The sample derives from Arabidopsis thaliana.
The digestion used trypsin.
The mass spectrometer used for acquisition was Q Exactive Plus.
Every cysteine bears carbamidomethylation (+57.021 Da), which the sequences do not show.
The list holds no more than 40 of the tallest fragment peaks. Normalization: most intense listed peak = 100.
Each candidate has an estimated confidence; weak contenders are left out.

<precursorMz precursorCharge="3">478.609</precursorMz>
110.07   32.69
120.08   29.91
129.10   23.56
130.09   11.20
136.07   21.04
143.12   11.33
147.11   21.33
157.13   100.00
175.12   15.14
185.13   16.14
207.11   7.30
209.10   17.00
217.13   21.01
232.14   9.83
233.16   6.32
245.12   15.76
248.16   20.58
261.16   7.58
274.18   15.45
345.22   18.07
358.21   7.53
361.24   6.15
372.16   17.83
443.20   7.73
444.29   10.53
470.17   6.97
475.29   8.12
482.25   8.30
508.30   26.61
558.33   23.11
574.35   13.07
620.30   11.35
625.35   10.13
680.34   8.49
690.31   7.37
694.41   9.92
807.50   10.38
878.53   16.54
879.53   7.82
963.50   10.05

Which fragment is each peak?
mz,ion
147.11,y1 +K
248.16,y2 +T
361.24,y3 +L
694.41,y6 +SVF
807.50,y7 +L
878.53,y8 +A
508.30,y9++ +H
625.35,y11++ +YA
185.13,b2 +AI
129.10,y1-H2O
130.09,y1-NH3
157.13,a2
209.10,int. AH
233.16,int. FL-CO
261.16,int. FL
110.07,H immonium
120.08,F immonium
136.07,Y immonium

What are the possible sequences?
AIYAHALSVFLTK - very high
Probably co-isolated: EGM[Oxidation]ATLAALNVLGR (3+, m/z 477.92): y1 175.12, y2 232.14, y3 345.22, y4 444.29, y5 558.33, b7 690.31